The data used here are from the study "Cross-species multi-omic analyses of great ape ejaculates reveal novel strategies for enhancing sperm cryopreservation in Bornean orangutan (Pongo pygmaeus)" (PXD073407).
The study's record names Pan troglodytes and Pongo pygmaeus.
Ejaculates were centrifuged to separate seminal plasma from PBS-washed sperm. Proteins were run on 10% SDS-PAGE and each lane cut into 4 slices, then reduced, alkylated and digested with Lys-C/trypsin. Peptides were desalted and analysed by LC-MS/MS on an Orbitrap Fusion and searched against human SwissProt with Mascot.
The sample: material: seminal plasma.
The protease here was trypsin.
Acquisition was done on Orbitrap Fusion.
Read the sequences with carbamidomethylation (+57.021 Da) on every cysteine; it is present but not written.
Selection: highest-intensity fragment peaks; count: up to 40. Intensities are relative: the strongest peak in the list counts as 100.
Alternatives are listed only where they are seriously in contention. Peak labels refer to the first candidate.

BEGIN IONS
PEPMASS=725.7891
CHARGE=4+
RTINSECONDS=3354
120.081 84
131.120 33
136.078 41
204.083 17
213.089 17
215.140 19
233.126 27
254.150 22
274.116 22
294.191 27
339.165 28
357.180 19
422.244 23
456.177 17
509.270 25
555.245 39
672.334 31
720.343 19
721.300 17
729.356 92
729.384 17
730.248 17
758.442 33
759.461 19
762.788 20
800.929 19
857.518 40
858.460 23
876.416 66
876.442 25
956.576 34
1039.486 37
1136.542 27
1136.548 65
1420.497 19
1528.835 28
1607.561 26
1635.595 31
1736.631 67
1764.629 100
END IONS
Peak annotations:
- 422.244: y4
- 509.270: y5 +S
- 672.334: y6 +Y
- 729.356: y7 +G
- 876.416: y8 +F
- 1039.486: y9 +Y
- 1136.542: y10 +P
- 1420.497: b13
- 1635.595: b15 +SQ
- 1764.629: b16 +E
- 1736.631: a16
- 721.300: precursor-H2O^4+
- 120.081: Imm-F
- 136.078: Imm-Y
Assignment: LCAGTGENNCAFSSQEPYFGYSGAFK and a calcium ion in place of two protons (+37.947 Da), position not fixed by the fragments, 0.40
Measured neutral mass: 2899.127 Da